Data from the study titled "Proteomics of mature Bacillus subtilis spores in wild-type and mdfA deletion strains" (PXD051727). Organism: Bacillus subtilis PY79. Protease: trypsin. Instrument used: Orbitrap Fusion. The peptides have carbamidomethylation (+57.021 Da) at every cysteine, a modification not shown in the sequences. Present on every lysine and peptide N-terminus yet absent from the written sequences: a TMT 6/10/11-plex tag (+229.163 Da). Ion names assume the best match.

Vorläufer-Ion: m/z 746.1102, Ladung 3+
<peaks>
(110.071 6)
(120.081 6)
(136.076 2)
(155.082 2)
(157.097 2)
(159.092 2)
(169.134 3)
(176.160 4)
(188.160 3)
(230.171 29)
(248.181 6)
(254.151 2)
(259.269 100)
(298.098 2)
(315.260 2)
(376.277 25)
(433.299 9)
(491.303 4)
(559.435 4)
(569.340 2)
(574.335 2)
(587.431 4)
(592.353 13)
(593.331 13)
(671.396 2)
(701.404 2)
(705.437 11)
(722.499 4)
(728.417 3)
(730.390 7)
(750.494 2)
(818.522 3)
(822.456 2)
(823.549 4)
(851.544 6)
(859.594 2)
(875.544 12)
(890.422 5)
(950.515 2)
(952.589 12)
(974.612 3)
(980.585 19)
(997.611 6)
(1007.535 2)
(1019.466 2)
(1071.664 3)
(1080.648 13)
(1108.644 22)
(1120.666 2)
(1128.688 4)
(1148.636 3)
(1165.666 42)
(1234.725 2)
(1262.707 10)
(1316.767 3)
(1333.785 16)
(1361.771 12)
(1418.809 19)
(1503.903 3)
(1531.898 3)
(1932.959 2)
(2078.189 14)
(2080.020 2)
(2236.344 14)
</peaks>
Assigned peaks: {"y1 +K": 376.277, "y2 +D": 491.303, "y3 +T": 592.353, "y4 +L": 705.437, "y5 +L": 818.522, "y6 +G": 875.544, "y7 +V": 974.612, "y8 +P": 1071.664, "y9 +G": 1128.688, "b1 +K": 587.431, "b2 +Y": 750.494, "b3 +T": 851.544, "b4 +E": 980.585, "b5 +Q": 1108.644, "b6 +G": 1165.666, "b9 +PVG": 1418.809, "b10 +L": 1531.898, "b6-NH3": 1148.636, "a1": 559.435, "a2": 722.499, "a3": 823.549, "a4": 952.589, "a5": 1080.648, "a10": 1503.903, "int GP": 155.082, "int VG": 157.097, "int GPV": 254.151, "imm. Y": 136.076, "tag ion": 230.171}
Proposed peptide: KYTEQGPVGLLTDK
Confidence: secure
Next best: nothing close
Modified residues: only the fixed ones; Formula: C93[13C]12H173N20[15N]3O29; Precursor error: +0.2 ppm; Intensity explained: 50%; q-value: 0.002; Protein match: FMN-dependent NADH:quinone oxidoreductase 2 (azoR2, O32224); Observed mass: 2235.309 Da; Residues whose order the peaks leave open: none